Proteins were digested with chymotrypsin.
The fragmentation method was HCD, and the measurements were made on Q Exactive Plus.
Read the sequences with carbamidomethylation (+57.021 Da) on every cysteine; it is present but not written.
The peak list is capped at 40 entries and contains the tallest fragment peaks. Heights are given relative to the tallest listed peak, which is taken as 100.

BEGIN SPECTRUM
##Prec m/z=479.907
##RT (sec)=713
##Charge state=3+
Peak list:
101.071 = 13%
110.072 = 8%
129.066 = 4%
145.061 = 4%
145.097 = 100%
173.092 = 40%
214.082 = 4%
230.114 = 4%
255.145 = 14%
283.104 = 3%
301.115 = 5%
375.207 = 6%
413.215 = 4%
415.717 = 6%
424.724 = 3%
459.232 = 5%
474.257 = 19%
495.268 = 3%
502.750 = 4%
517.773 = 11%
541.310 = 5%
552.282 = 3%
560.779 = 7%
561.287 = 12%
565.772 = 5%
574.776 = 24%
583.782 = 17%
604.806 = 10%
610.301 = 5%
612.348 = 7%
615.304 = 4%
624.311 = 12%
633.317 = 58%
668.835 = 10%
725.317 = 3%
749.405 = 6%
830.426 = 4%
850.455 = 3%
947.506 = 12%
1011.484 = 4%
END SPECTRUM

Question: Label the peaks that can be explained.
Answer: 101.071 [int AG-CO]; 110.072 [immonium H]; 129.066 [int AG]; 145.061 [int GS]; 145.097 [a2]; 173.092 [b2]; 230.114 [b3]; 255.145 [y2]; 375.207 [y7^2]; 413.215 [y4]; 474.257 [y9^2]; 517.773 [y10^2]; 541.310 [y5]; 552.282 [y11-H2O^2]; 561.287 [y11^2]; 583.782 [b13-NH3^2]; 604.806 [y12^2]; 612.348 [y6]; 624.311 [y13-H2O^2]; 633.317 [y13^2]; 668.835 [y14^2]; 749.405 [y7]; 850.455 [y8]; 947.506 [y9]

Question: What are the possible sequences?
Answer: TAGSSSPTHAKSAHV 99%

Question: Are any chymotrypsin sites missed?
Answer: Zero.

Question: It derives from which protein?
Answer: Claudin-11 (CLDN11, O75508), residues 193 to 207.

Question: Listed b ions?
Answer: b2 and b3.

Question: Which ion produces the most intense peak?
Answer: The m/z 145.097 peak is a2, meaning the first 2 residues (TA), charge 1+, minus CO.